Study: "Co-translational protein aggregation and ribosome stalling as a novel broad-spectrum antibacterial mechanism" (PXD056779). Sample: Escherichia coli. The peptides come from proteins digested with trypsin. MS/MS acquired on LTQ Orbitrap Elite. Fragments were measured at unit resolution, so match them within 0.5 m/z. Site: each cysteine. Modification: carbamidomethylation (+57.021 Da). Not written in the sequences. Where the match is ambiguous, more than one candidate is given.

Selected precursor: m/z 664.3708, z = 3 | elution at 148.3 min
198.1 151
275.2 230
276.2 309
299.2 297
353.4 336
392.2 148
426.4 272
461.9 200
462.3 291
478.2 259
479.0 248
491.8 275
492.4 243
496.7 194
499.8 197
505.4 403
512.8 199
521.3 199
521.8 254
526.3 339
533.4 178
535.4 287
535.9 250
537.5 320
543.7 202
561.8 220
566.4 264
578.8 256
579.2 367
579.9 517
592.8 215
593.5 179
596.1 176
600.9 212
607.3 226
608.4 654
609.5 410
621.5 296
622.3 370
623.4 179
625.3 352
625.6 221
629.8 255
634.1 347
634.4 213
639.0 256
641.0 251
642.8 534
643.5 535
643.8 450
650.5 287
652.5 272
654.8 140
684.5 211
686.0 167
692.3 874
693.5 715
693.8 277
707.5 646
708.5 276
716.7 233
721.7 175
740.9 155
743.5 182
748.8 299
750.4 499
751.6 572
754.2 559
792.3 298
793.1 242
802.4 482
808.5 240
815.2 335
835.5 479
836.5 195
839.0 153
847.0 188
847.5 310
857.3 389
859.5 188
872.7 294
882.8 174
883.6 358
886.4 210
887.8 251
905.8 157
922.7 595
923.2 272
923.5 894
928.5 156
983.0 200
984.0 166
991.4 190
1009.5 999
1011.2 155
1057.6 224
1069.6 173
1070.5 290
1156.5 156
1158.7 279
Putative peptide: VKAPVIVQFSNGGASFIAGK with an M+1 precursor (good, 90%)
PTMs: none
Formula: C92H148N24O25
Calculated mass: 1989.1047 Da
Matched intensity: 22%
Backbone bonds with an ion: 12 of 19
Observed mass: 1990.091 Da (M+1 peak)
Residues the ladder does not order: V1-A3, P4-I6, G13-A14, S15-F16, A18-G19
Annotated peaks: {"y14++": 692.3, "b6": 608.4, "b7": 707.5, "b19++": 922.7, "y8": 750.4, "b16++": 802.4, "b8": 835.5, "y6": 622.3, "b3": 299.2, "y5 or b10++": 535.4, "b7 M+1": 708.5, "b9++": 491.8, "y3": 275.2, "b11++": 592.8, "b8 M+1": 836.5, "y6 M+1": 623.4, "b10": 1069.6}